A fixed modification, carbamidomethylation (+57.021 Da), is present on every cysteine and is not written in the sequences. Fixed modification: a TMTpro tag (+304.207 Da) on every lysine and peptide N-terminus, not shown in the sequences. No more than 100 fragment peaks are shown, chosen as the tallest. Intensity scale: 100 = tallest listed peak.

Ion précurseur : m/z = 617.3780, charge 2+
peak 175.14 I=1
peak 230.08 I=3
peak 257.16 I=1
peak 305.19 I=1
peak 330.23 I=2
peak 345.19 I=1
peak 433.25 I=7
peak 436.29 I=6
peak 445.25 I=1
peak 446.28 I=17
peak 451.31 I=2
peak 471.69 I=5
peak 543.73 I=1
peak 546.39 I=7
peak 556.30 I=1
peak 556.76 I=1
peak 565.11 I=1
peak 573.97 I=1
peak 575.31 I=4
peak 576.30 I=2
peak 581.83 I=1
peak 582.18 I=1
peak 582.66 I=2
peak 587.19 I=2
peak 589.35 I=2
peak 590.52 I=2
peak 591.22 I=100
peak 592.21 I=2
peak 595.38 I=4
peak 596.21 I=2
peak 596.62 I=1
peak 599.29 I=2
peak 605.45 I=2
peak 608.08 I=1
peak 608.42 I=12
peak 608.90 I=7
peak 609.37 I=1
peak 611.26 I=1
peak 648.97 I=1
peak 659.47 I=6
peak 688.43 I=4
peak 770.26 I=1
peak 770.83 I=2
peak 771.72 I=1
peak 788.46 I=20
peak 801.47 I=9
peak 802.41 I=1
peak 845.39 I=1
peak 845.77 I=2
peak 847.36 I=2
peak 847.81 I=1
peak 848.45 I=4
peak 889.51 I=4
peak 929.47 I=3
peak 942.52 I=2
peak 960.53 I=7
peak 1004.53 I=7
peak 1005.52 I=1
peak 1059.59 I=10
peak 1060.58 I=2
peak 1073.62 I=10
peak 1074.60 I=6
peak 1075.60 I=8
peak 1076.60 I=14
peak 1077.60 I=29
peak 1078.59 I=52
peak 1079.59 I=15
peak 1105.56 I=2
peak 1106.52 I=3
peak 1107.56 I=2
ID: QLIETAVR
Posterior probability: 99%
Modified residues: only the fixed ones
Formula: C48[13C]7H97N13[15N]2O16
Theoretical neutral mass: 1232.7413 Da
Explained intensity: 25%
Backbone bonds with an ion: 7 of 7
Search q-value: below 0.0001
Precursor neutral mass: 1232.741 Da
Peak labels: b1 433.25 | y4 446.28 | b2 546.39 | y5 575.31 | y5 13C 576.30 | precursor-H2O++ 608.42 | b3 659.47 | y6 688.43 | b4 788.46 | y7 801.47 | y7 13C 802.41 | b5 889.51 | b6 960.53 | b7 1059.59 | b7 13C 1060.58

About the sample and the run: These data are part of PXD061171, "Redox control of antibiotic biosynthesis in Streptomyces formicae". The specimen is from Streptomyces formicae. Experimental condition: material: whole-cell biomass; medium: SFM agar; time: 5 days growth. The sample was digested using trypsin. MS instrument: Orbitrap Eclipse | fragmentation: CID. Expect fragment mass errors of up to 0.5 m/z.